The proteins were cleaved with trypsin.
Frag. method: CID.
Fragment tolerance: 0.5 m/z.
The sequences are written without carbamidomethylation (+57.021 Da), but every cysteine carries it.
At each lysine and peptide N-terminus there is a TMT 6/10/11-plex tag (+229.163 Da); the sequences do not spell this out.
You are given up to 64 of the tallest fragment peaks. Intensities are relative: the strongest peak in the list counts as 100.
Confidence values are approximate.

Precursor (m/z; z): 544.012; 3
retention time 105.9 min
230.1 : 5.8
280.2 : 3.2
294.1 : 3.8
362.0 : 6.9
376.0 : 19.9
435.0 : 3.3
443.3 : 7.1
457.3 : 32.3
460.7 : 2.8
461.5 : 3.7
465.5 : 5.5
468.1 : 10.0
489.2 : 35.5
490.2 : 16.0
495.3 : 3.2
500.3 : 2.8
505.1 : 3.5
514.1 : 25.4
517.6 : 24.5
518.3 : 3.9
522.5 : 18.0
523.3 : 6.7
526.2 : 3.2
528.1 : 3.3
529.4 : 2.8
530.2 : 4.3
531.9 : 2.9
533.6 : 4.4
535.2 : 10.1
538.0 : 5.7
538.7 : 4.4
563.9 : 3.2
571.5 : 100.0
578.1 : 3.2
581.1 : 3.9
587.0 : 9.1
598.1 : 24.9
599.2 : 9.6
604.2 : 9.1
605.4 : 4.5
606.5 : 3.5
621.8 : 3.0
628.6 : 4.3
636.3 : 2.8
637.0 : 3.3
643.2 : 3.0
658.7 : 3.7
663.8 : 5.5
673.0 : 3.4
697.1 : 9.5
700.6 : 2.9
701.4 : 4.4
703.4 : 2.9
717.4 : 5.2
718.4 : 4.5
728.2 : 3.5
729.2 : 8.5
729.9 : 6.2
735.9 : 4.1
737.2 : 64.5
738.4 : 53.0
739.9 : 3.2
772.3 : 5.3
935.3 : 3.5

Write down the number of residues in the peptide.
Length: 7 residues.

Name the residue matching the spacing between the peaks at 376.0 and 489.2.
The residue matching the gap of 113.2 is leucine or isoleucine (L/I), residue mass 113.1.

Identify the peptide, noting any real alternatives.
{"KYYLDLK": 0.95}

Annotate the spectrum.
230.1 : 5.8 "unassigned"
280.2 : 3.2 "unassigned"
294.1 : 3.8 "unassigned"
362.0 : 6.9 "unassigned"
376.0 : 19.9 "y1"
435.0 : 3.3 "unassigned"
443.3 : 7.1 "unassigned"
457.3 : 32.3 "b3++"
460.7 : 2.8 "unassigned"
461.5 : 3.7 "unassigned"
465.5 : 5.5 "unassigned"
468.1 : 10.0 "unassigned"
489.2 : 35.5 "y2"
490.2 : 16.0 "y2 isotope"
495.3 : 3.2 "unassigned"
500.3 : 2.8 "unassigned"
505.1 : 3.5 "unassigned"
514.1 : 25.4 "b4++"
517.6 : 24.5 "unassigned"
518.3 : 3.9 "unassigned"
522.5 : 18.0 "y6++"
523.3 : 6.7 "unassigned"
526.2 : 3.2 "unassigned"
528.1 : 3.3 "unassigned"
529.4 : 2.8 "unassigned"
530.2 : 4.3 "unassigned"
531.9 : 2.9 "unassigned"
533.6 : 4.4 "unassigned"
535.2 : 10.1 "unassigned"
538.0 : 5.7 "unassigned"
538.7 : 4.4 "unassigned"
563.9 : 3.2 "unassigned"
571.5 : 100.0 "b5++"
578.1 : 3.2 "unassigned"
581.1 : 3.9 "unassigned"
587.0 : 9.1 "unassigned"
598.1 : 24.9 "unassigned"
599.2 : 9.6 "unassigned"
604.2 : 9.1 "y3"
605.4 : 4.5 "y3 isotope"
606.5 : 3.5 "unassigned"
621.8 : 3.0 "unassigned"
628.6 : 4.3 "unassigned"
636.3 : 2.8 "unassigned"
637.0 : 3.3 "unassigned"
643.2 : 3.0 "unassigned"
658.7 : 3.7 "unassigned"
663.8 : 5.5 "unassigned"
673.0 : 3.4 "unassigned"
697.1 : 9.5 "unassigned"
700.6 : 2.9 "unassigned"
701.4 : 4.4 "unassigned"
703.4 : 2.9 "unassigned"
717.4 : 5.2 "y4"
718.4 : 4.5 "unassigned"
728.2 : 3.5 "unassigned"
729.2 : 8.5 "unassigned"
729.9 : 6.2 "unassigned"
735.9 : 4.1 "unassigned"
737.2 : 64.5 "unassigned"
738.4 : 53.0 "unassigned"
739.9 : 3.2 "unassigned"
772.3 : 5.3 "unassigned"
935.3 : 3.5 "unassigned"

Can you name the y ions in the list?
y1, y2, y3, y4 and y6.

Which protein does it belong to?
Transcriptional regulator protein Pur-beta (PURB, Q96QR8, Homo sapiens), residues 130 to 136 (other genes whose proteins hold it: 3).

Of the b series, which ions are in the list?
b3, b4 and b5.

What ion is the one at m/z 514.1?
At m/z 514.1 the ion is b4++, which denotes the first 4 residues (KYYL), charge 2+.